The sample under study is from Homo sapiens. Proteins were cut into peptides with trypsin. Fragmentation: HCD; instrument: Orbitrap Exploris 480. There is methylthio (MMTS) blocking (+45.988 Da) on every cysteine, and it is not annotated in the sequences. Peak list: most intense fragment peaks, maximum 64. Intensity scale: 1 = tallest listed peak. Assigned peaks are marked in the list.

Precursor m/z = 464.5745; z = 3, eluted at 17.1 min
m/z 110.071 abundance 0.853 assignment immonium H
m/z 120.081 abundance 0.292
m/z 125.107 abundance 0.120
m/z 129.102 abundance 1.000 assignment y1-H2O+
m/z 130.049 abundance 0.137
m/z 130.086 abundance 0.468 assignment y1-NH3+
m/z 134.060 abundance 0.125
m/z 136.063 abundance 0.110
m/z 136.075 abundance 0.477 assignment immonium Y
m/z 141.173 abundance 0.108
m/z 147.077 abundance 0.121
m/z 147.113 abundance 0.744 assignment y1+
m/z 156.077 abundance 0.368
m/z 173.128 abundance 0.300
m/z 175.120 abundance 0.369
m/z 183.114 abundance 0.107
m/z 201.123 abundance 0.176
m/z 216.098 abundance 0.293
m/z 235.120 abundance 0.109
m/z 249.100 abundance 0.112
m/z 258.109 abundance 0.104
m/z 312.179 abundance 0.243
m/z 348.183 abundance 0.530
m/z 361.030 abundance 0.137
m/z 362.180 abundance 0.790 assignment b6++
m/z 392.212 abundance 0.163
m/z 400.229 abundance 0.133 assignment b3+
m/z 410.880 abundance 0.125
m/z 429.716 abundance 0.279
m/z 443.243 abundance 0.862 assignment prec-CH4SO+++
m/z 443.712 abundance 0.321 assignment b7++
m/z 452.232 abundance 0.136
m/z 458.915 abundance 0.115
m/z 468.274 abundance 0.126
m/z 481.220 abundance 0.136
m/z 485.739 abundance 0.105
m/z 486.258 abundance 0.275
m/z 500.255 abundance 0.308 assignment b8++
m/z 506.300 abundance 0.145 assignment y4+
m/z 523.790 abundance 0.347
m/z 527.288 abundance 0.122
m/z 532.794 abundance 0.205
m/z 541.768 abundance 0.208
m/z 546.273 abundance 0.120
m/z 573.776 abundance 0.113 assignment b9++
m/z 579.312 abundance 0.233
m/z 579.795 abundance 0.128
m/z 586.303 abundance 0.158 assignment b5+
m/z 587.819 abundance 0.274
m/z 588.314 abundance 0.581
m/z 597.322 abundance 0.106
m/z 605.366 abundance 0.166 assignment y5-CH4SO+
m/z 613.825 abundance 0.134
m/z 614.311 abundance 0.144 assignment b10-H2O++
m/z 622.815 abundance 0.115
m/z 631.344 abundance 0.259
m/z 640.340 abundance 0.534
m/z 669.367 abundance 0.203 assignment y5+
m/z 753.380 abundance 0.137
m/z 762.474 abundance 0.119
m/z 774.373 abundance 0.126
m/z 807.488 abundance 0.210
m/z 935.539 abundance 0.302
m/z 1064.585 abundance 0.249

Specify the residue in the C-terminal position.
K, that is, lysine.

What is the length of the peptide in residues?
It has 11 residues.

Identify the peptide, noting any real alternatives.
RDKEGHYIM(ox)VK, probability 0.99

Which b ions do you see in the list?
b3, b5, b6, b7, b8 and b9.

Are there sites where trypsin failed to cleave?
Cleavage was missed after R1 and K3, for a total of 2.

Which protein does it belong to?
LINE-1 retrotransposable element ORF2 protein (O00370), residues 91 to 101.

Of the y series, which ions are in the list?
y1, y4 and y5.